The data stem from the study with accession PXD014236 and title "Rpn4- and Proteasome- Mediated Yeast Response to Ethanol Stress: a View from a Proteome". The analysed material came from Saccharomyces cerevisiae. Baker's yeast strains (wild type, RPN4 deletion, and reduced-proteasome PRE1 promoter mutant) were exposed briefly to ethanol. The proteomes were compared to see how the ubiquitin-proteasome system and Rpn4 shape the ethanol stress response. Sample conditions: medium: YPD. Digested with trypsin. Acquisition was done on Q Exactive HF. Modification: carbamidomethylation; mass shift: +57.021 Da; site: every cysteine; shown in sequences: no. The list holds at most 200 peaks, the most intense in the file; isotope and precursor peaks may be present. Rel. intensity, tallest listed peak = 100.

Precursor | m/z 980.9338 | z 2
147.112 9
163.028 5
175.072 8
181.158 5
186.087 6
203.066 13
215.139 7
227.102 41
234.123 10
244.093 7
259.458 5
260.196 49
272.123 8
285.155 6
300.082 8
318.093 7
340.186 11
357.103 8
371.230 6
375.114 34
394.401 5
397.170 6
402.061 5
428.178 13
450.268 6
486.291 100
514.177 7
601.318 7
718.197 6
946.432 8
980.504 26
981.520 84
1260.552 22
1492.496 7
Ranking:
* DSDGVQVANESEEDPELK - 0.99
PTMs: none | Molecular formula: C79H125N21O37 | Precursor error: -0.8 ppm | Explained intensity: 64% | Backbone bonds with an ion: 9 of 17 | Protein's organism: Saccharomyces cerevisiae | Neutral mass: 1959.853 Da | Order not fixed by the main ion series: D1-S2, V5-V7, A8-E10, S11-E13, P15-E16
Peak annotations:
- y1, 147.112
- a2, 175.072
- AN internal, 186.087
- b2, 203.066
- PE internal, 227.102
- NE internal, 244.093
- y2, 260.196
- DGV internal, 272.123
- GVQ internal, 285.155
- b3-H2O, 300.082
- b3, 318.093
- PEL internal, 340.186
- b4-H2O, 357.103
- y3-H2O, 371.230
- b4, 375.114
- y4, 486.291
- y5, 601.318
- y8, 946.432
- y11, 1260.552